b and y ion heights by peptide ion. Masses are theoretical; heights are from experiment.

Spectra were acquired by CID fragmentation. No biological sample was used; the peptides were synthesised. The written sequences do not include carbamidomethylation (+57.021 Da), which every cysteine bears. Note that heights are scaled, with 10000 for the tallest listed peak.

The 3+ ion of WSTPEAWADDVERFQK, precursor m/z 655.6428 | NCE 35
211.624/79 (y(3)²⁺)
274.119/490 (b(2))
275.171/99 (y(2))
289.674/157 (y(4)²⁺)
354.195/74 (y(5)²⁺)
375.166/231 (b(3))
403.730/392 (y(6)²⁺)
422.240/92 (y(3))
461.243/422 (y(7)²⁺)
472.219/82 (b(4))
518.757/177 (y(8)²⁺)
554.275/1543 (y(9)²⁺)
578.341/125 (y(4))
601.262/166 (b(5))
647.315/2062 (y(10)²⁺)
672.299/50 (b(6))
682.833/1449 (y(11)²⁺)
707.383/68 (y(5))
747.355/734 (y(12)²⁺)
772.344/31 (b(13)²⁺)
795.881/10000 (y(13)²⁺)
806.452/156 (y(6))
846.405/7573 (y(14)²⁺)
858.378/102 (b(7))
889.921/3103 (y(15)²⁺)
909.908/478 (b(15)²⁺)
921.479/255 (y(7))
929.415/22 (b(8))
1036.506/46 (y(8))
1044.442/31 (b(9))
1107.543/28 (y(9))
1159.469/19 (b(10))
1387.580/7 (b(12))
1690.750/6 (b(14))
1691.802/5 (y(14))

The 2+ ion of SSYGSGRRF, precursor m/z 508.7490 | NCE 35
166.086/148 (y(1))
175.071/1089 (b(2))
268.159/100 (y(4)²⁺)
311.675/190 (y(5)²⁺)
322.187/1243 (y(2))
338.135/205 (b(3))
340.185/1509 (y(6)²⁺)
348.159/882 (b(7)²⁺)
395.156/898 (b(4))
421.717/2527 (y(7)²⁺)
426.210/10000 (b(8)²⁺)
465.233/1456 (y(8)²⁺)
478.288/895 (y(3))
482.188/1315 (b(5))
535.310/297 (y(4))
622.342/231 (y(5))
679.363/900 (y(6))
695.311/1683 (b(7))
842.427/139 (y(7))
851.412/47 (b(8))
929.459/28 (y(8))

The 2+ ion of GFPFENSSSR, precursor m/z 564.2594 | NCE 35
175.119/6 (y(1))
205.097/85 (b(2))
262.151/37 (y(2))
302.150/46 (b(3))
340.154/1 (y(6)²⁺)
349.183/56 (y(3))
436.215/72 (y(4))
449.218/45 (b(4))
462.215/10000 (y(8)²⁺)
535.749/42 (y(9)²⁺)
550.258/197 (y(5))
578.261/81 (b(5))
679.301/226 (y(6))
692.304/46 (b(6))
779.336/34 (b(7))
826.369/195 (y(7))
866.368/23 (b(8))
923.422/725 (y(8))
953.400/13 (b(9))

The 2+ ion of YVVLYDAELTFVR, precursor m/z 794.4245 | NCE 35
263.139/1870 (b(2))
274.187/791 (y(2))
362.207/2426 (b(3))
418.237/53 (y(7)²⁺)
421.256/4653 (y(3))
475.292/2255 (b(4))
522.303/5864 (y(4))
557.282/250 (y(9)²⁺)
613.824/142 (y(10)²⁺)
635.388/3254 (y(5))
638.355/2661 (b(5))
663.359/2749 (y(11)²⁺)
712.893/133 (y(12)²⁺)
753.382/1650 (b(6))
764.430/3000 (y(6))
824.419/1033 (b(7))
835.467/2688 (y(7))
950.494/7334 (y(8))
953.461/2001 (b(8))
1066.546/3655 (b(9))
1113.557/10000 (y(9))
1167.593/3142 (b(10))
1226.642/5000 (y(10))
1314.662/419 (b(11))
1325.710/3142 (y(11))
1413.730/916 (b(12))
1424.778/29 (y(12))

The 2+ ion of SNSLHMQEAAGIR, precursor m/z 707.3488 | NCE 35
202.082/190 (b(2))
288.203/220 (y(2))
289.114/870 (b(3))
345.224/1140 (y(3))
402.198/329 (b(4))
416.262/1509 (y(4))
438.224/326 (y(8)²⁺)
464.203/382 (b(8)²⁺)
487.299/3040 (y(5))
506.753/8506 (y(9)²⁺)
535.240/638 (b(10)²⁺)
539.257/4104 (b(5))
563.295/2245 (y(10)²⁺)
563.751/2245 (b(11)²⁺)
606.811/5181 (y(11)²⁺)
616.341/2571 (y(6))
620.293/334 (b(12)²⁺)
663.833/984 (y(12)²⁺)
670.298/3828 (b(6))
744.400/6357 (y(7))
798.356/1304 (b(7))
875.440/10000 (y(8))
927.399/2098 (b(8))
998.436/1093 (b(9))
1012.499/9438 (y(9))
1069.473/1748 (b(10))
1125.583/740 (y(10))
1126.495/542 (b(11))
1212.615/564 (y(11))
1239.579/1561 (b(12))

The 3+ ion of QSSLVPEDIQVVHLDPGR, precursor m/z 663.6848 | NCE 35
216.098/121 (b(2))
232.140/8 (y(2))
279.156/5 (y(5)²⁺)
303.130/47 (b(3))
329.193/4653 (y(3))
347.685/199 (y(6)²⁺)
397.219/86 (y(7)²⁺)
416.214/121 (b(4))
444.220/229 (y(4))
446.754/69 (y(8)²⁺)
510.783/82 (y(9)²⁺)
515.282/703 (b(5))
557.304/262 (y(5))
567.325/620 (y(10)²⁺)
612.335/49 (b(6))
624.838/236 (y(11)²⁺)
689.360/49 (y(12)²⁺)
694.363/451 (y(6))
716.875/42 (b(13)²⁺)
737.886/10000 (y(13)²⁺)
741.378/26 (b(7))
773.417/60 (b(14)²⁺)
787.420/1882 (y(14)²⁺)
793.432/249 (y(7))
830.931/1267 (b(15)²⁺)
843.962/534 (y(15)²⁺)
856.405/55 (b(8))
879.457/32 (b(16)²⁺)
887.478/1733 (y(16)²⁺)
892.500/89 (y(8))
907.968/30 (b(17)²⁺)
930.994/224 (y(17)²⁺)
969.489/19 (b(9))
1020.559/44 (y(9))
1097.547/27 (b(10))
1133.643/26 (y(10))
1196.616/14 (b(11))
1295.684/5 (b(12))
1474.765/6 (y(13))

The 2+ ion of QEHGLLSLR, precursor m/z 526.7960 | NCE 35
175.119/1089 (y(1))
258.108/740 (b(2))
283.140/108 (b(5)²⁺)
288.203/747 (y(2))
301.205/205 (y(5)²⁺)
375.235/2776 (y(3))
383.198/650 (b(7)²⁺)
395.167/1340 (b(3))
398.245/10000 (y(7)²⁺)
439.740/1055 (b(8)²⁺)
452.189/859 (b(4))
462.767/1111 (y(8)²⁺)
488.319/2440 (y(4))
565.273/694 (b(5))
601.403/537 (y(5))
658.425/2502 (y(6))
678.357/989 (b(6))
765.389/363 (b(7))
795.484/3342 (y(7))
878.473/528 (b(8))
924.526/472 (y(8))

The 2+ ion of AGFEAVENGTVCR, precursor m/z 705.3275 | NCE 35
276.134/495 (b(3))
335.150/4338 (y(2))
405.177/1179 (b(4))
418.190/143 (y(7)²⁺)
434.218/3213 (y(3))
467.724/53 (y(8)²⁺)
476.214/2218 (b(5))
503.243/84 (y(9)²⁺)
535.266/1803 (y(4))
567.764/710 (y(10)²⁺)
575.282/4253 (b(6))
592.287/7070 (y(5))
641.298/1181 (y(11)²⁺)
669.809/247 (y(12)²⁺)
704.325/10 (b(7))
818.368/2041 (b(8))
835.373/10000 (y(7))
875.389/615 (b(9))
934.441/5020 (y(8))
976.437/1577 (b(10))
1005.478/3059 (y(9))
1075.505/1738 (b(11))
1134.521/530 (y(10))
1235.536/1523 (b(12))
1281.589/7 (y(11))

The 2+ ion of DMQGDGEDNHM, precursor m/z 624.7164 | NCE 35
247.075/984 (b(2))
287.117/126 (y(2))
323.118/4 (y(5)²⁺)
375.133/1483 (b(3))
401.160/569 (y(3))
409.143/81 (y(7)²⁺)
432.155/754 (b(4))
501.683/8203 (y(9)²⁺)
516.187/2083 (y(4))
547.182/1105 (b(5))
550.191/482 (b(10)²⁺)
567.203/814 (y(10)²⁺)
604.203/308 (b(6))
645.230/723 (y(5))
702.251/2788 (y(6))
733.246/873 (b(7))
817.278/1812 (y(7))
848.273/415 (b(8))
874.300/10000 (y(8))
962.316/118 (b(9))
1002.358/1365 (y(9))
1099.375/70 (b(10))
1133.399/1 (y(10))

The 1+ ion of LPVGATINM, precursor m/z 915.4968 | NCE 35
264.101/138 (y(2))
310.213/435 (b(3))
367.234/696 (b(4))
377.185/304 (y(3))
438.271/4224 (b(5))
478.233/417 (y(4))
539.319/5889 (b(6))
549.270/258 (y(5))
606.292/3518 (y(6))
652.403/9111 (b(7))
705.360/2362 (y(7))
766.446/10000 (b(8))
802.413/3560 (y(8))

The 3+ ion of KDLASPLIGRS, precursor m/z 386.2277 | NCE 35
122.568/3 (b(2)²⁺)
216.632/2722 (y(4)²⁺)
244.129/57 (b(2))
258.145/137 (b(5)²⁺)
262.151/135 (y(2))
273.174/60 (y(5)²⁺)
306.671/3752 (b(6)²⁺)
319.172/9683 (y(3))
321.700/3342 (y(6)²⁺)
357.213/376 (b(3))
363.213/3271 (b(7)²⁺)
365.216/263 (y(7)²⁺)
400.735/51 (y(8)²⁺)
419.755/4888 (b(8)²⁺)
428.250/418 (b(4))
432.257/10000 (y(4))
448.266/161 (b(9)²⁺)
457.277/34 (y(9)²⁺)
514.790/88 (y(10)²⁺)
515.282/2122 (b(5))
526.317/759 (b(10)²⁺)
545.341/807 (y(5))
612.335/1866 (b(6))
642.393/184 (y(6))
725.419/4351 (b(7))
729.425/27 (y(7))
800.462/12 (y(8))

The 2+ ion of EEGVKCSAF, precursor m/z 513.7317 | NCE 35
166.086/6157 (y(1))
237.123/1050 (y(2))
259.092/627 (b(2))
272.142/143 (b(5)²⁺)
324.155/407 (y(3))
352.158/224 (b(6)²⁺)
356.178/284 (y(6)²⁺)
384.689/1019 (y(7)²⁺)
395.674/407 (b(7)²⁺)
415.182/1621 (b(4))
431.192/7422 (b(8)²⁺)
484.186/2042 (y(4))
543.277/683 (b(5))
612.281/10000 (y(5))
703.308/129 (b(6))
711.349/446 (y(6))
768.371/1895 (y(7))
790.340/419 (b(7))
861.377/3088 (b(8))
897.413/509 (y(8))

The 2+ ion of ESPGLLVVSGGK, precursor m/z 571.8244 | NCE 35
204.134/22 (y(2))
217.082/132 (b(2))
261.156/179 (y(3))
314.135/5 (b(3))
330.208/12 (y(7)²⁺)
348.188/657 (y(4))
371.156/13 (b(4))
415.261/2 (y(9)²⁺)
447.256/1394 (y(5))
463.787/10000 (y(10)²⁺)
484.240/231 (b(5))
507.303/82 (y(11)²⁺)
546.325/2426 (y(6))
597.324/191 (b(6))
659.409/2335 (y(7))
696.393/144 (b(7))
772.493/102 (y(8))
795.461/125 (b(8))
829.514/134 (y(9))
882.493/84 (b(9))
926.567/874 (y(10))
939.515/14 (b(10))
996.536/22 (b(11))
1013.599/8 (y(11))

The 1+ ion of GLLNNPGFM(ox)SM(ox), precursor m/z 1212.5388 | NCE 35
398.240/2 (b(4))
400.121/113 (y(3))
512.283/30 (b(5))
547.189/196 (y(4))
604.211/119 (y(5))
609.336/60 (b(6))
666.357/166 (b(7))
701.263/10000 (y(6))
813.425/1072 (b(8))
815.306/1475 (y(7))
929.349/646 (y(8))
960.461/1954 (b(9))
1042.433/771 (y(9))
1047.493/1042 (b(10))
1155.517/15 (y(10))